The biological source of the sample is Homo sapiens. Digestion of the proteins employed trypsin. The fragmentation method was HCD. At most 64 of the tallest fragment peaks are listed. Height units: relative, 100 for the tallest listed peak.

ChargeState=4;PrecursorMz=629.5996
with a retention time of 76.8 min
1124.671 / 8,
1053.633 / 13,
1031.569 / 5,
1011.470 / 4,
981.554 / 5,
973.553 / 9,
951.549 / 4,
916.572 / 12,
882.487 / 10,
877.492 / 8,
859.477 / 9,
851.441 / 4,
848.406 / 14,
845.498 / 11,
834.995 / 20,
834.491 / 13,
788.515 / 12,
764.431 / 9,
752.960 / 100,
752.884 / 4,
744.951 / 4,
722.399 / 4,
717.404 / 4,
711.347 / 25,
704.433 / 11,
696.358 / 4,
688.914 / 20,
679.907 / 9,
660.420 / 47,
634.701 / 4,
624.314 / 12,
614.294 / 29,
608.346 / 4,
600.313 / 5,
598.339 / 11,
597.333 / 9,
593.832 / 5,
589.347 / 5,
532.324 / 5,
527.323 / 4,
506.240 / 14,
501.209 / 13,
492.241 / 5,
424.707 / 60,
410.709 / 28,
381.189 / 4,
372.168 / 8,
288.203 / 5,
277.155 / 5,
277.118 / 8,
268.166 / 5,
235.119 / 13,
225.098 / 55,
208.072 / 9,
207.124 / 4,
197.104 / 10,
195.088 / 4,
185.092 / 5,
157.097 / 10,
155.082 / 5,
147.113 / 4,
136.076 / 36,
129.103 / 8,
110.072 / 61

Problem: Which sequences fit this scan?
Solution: SHFELPHYPGLLAHQKPFIRK
Estimated probability: 99%
Close rivals: none

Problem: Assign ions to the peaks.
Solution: Imm-H 110.072; y1-H2O 129.103; Imm-Y 136.076; y1 147.113; internal-PG 155.082; a2 197.104; internal-PH-CO 207.124; b2 225.098; internal-PH 235.119; internal-PGL 268.166; internal-FE 277.118; b3 372.168; b7^2+ 424.707; b4 501.209; b8^2+ 506.240; y8^2+ 527.323; internal-PGLLAH 589.347; b5 614.294; y16^3+ 634.701; y5 660.420; b12^2+ 696.358; y12^2+ 704.433; b6 711.347; y13^2+ 752.960; y19^3+ 764.431; y6 788.515; y14^2+ 834.491; y14^2+ M+1 834.995; b7 848.406; y7 916.572; y16^2+ 951.549; b8 1011.470; y8 1053.633; y9 1124.671

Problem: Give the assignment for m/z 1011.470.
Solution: m/z 1011.470 represents b8, namely the first 8 residues (SHFELPHY), charge 1+.